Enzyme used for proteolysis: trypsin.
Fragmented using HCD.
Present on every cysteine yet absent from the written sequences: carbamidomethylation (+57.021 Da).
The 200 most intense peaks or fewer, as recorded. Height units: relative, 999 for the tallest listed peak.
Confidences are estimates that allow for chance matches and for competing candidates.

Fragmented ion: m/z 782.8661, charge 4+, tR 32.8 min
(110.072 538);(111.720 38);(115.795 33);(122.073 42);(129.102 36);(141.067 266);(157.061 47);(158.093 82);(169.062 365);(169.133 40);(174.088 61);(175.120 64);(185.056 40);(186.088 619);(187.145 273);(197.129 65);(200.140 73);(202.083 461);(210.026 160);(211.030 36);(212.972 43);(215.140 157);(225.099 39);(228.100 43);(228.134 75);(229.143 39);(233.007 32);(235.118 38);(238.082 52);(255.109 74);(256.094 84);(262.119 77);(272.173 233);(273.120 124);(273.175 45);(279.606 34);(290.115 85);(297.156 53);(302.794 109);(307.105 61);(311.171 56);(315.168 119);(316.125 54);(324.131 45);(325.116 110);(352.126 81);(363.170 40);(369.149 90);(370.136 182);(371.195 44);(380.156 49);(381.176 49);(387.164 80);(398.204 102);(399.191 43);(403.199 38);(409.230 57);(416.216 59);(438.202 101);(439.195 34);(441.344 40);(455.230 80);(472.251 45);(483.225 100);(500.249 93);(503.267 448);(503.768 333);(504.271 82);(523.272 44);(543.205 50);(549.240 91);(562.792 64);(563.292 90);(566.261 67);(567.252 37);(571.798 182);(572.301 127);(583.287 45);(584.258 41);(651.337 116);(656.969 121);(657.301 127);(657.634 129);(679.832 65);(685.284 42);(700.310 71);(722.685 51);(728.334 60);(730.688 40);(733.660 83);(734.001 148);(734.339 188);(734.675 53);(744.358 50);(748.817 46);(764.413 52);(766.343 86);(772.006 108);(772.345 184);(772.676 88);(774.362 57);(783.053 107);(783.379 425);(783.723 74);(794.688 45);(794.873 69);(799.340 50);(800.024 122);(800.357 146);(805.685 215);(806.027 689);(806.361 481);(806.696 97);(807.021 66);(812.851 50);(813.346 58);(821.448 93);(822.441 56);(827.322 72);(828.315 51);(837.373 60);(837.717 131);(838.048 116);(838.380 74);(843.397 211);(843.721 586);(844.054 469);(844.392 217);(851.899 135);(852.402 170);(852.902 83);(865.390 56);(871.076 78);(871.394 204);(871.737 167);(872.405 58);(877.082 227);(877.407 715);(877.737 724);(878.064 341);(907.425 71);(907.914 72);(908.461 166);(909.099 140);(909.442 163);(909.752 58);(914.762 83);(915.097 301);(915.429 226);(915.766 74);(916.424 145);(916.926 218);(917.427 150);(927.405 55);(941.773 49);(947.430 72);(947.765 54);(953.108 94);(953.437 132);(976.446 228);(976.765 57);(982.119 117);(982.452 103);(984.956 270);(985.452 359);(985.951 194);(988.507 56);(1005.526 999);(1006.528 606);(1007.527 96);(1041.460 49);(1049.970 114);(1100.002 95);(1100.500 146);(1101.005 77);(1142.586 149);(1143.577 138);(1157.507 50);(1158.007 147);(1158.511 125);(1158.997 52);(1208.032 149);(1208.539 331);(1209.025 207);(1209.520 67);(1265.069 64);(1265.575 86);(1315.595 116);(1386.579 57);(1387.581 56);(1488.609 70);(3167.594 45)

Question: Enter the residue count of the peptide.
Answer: A total of 28 residues.

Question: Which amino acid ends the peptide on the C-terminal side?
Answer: Arginine, symbol R.

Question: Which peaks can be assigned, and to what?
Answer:
- y(9), 1005.526
- b(2), 186.088
- y(9) 13C, 1006.528
- H immonium, 110.072
- internal NS, 202.083
- y(9)++, 503.267
- b(2)-NH3, 169.062
- b(27)+++, 985.452
- y(9)++ 13C, 503.768
- y(21)++ 13C, 1208.539
- internal LT-CO, 187.145
- y(17)++, 984.956
- y(2), 272.173
- y(17)-NH3++, 976.446
- y(23)+++, 877.082
- y(21)+++, 805.685
- y(22)+++, 843.397
- y(19)+++ 13C2, 734.339
- y(20)+++ 13C, 772.345
- b(4)-NH3, 370.136
- y(10)++, 571.798
- y(15)++ 13C, 852.402
- y(8), 908.461
- internal LT, 215.140
- y(21)++, 1208.032
- y(10), 1142.586
- y(19)+++ 13C, 734.001
- y(19)++ 13C, 1100.500
- y(15)++, 851.899
- b(26)+++ 13C, 953.437
- y(17)+++ 13C2, 657.634
- y(17)+++ 13C, 657.301
- y(10)++ 13C, 572.301
- b(3), 273.120
- y(17)+++, 656.969
- internal SNL, 315.168
- y(5), 651.337
- y(20)+++, 772.006
- b(5)-NH3, 483.225
- y(9) 13C2, 1007.527
- y(19)++, 1100.002
- b(26)+++, 953.108
- y(7), 821.448
- b(5), 500.249
- b(4)-H2O, 369.149
- y(10)-NH3++, 563.292
- y(20)+++ 13C2, 772.676
- b(3)-NH3, 256.094
- y(15)++ 13C2, 852.902
- y(24)+++, 914.762
- y(19)+++, 733.660
- y(9)++ 13C2, 504.271
- a(2), 158.093
- b(4), 387.164
- y(19)++ 13C2, 1101.005
- internal NL, 228.134
- b(3)-H2O, 255.109
- internal NL-CO, 200.140
- y(16)-NH3++, 907.914
- y(16)-H2O++, 907.425
- y(14)++, 794.873
- internal LT-H2O, 197.129
- y(12)++, 679.832
- y(1), 175.120
- y(10)-H2O++, 562.792
- internal NS-CO, 174.088
- internal SNLT, 416.216
- b(15)-NH3++ 13C, 813.346
- y(3), 409.230
- y(9)-NH3, 988.507
- b(17)-H2O++, 927.405
- internal NSN, 316.125
- y(19)+++ 13C3, 734.675
- internal SNL-H2O, 297.156
- y(6), 764.413
- y(13)++, 744.358
- b(15)-NH3++, 812.851
- y(20)++, 1157.507
- a(5), 472.251
- b(6)-H2O, 583.287
- y(2) 13C, 273.175
- y(4), 523.272
- internal HP, 235.118

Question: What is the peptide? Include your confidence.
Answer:
  ANSNLTLTDTEHENTETDHPSGLQNHPR (confident)

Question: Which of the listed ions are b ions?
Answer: b2, b3, b4, b5, b26 and b27.

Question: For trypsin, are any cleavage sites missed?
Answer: No, none.

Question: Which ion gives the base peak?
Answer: m/z 1005.526 is assigned as y(9), that is, the last 9 residues (PSGLQNHPR), charge 1+.